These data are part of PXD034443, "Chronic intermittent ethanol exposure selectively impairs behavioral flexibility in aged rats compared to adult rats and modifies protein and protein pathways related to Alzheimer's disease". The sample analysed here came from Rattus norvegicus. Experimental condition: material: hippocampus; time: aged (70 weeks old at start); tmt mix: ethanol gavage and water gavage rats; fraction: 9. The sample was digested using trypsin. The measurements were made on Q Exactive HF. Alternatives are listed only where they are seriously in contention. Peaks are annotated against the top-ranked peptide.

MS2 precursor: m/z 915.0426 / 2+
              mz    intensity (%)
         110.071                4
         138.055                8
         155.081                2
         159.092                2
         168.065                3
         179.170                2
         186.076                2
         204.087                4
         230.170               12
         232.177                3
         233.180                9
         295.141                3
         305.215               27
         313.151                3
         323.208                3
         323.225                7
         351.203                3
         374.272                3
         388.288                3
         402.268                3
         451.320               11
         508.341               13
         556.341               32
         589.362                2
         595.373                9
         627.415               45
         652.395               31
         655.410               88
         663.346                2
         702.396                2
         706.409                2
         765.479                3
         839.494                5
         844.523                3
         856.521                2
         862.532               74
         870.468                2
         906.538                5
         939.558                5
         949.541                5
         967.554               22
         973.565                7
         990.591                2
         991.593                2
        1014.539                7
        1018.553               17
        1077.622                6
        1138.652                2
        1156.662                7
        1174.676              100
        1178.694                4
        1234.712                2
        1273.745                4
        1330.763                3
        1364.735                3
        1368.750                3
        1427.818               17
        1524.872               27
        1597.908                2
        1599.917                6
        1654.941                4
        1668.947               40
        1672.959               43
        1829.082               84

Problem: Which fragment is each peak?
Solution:
- 451.320: y1
- 508.341: y2
- 595.373: y3
- 652.395: y4
- 765.479: y5
- 862.532: y6
- 990.591: y7
- 1077.622: y8
- 1174.676: y9
- 1273.745: y10
- 1330.763: y11
- 1427.818: y12
- 402.268: b1
- 556.341: b3
- 655.410: b4
- 839.494: b6
- 967.554: b7
- 1234.712: b10
- 844.523: y6-H2O
- 973.565: y7-NH3
- 1156.662: y9-H2O
- 949.541: b7-H2O
- 374.272: a1
- 627.415: a4
- 939.558: a7
- 906.538: precursor-NH3^2
- 1829.082: precursor
- 155.081: PG internal
- 295.141: PSQ-H2O internal
- 313.151: PSQ internal
- 351.203: PGVP internal
- 305.215: intact tag
- 991.593: y7 13C

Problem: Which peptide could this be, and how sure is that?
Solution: (+304.21)-PPGVPSQPIGSGK(+304.21)
Confidence: very high, 99%

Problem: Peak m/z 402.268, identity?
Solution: The peak at m/z 402.268 is assigned to b1, which represents the first residue (P), charge 1+.

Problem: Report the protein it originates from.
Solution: Isoform 4 of Dynamin-1 (Dnm1, P21575-4), residues 840 to 852.

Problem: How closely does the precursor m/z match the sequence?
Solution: Error in ppm: +0.1 (calculated m/z 915.0425).